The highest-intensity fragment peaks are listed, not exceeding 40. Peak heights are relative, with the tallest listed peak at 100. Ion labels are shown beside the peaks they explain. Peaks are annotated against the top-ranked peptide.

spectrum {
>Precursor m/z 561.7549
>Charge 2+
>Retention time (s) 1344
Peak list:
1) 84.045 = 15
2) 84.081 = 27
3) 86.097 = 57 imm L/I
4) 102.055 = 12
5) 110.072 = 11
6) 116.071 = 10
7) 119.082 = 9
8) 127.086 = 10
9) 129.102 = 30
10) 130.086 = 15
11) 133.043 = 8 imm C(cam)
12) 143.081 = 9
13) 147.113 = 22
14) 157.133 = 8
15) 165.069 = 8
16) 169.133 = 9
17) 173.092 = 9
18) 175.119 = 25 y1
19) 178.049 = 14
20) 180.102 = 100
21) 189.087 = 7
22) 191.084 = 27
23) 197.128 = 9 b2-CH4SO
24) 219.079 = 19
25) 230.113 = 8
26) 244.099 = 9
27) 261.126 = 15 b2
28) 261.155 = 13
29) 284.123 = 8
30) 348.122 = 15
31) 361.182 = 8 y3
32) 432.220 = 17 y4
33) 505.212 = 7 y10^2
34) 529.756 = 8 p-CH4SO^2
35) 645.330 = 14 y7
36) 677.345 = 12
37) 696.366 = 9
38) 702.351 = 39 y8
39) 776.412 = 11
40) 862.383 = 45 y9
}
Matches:
* LM[Oxidation]C[Carbamidomethyl]GGGVAADR - 0.99
Modified residues: oxidation on M2 and carbamidomethylation on C3; Elemental formula: C43H75N15O16S2; Calculated mass: 1121.4958 Da; Share of listed intensity explained: 36%; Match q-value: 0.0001; Precursor neutral mass: 1121.495 Da; Residues whose order the peaks leave open: G5-V7, A9-D10

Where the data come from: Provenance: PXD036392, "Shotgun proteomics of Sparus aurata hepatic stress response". Material from Sparus aurata was analysed. Sample details: material: liver; trial: net handling; time: 45 days. The digest was prepared with trypsin. Data were collected on Q Exactive.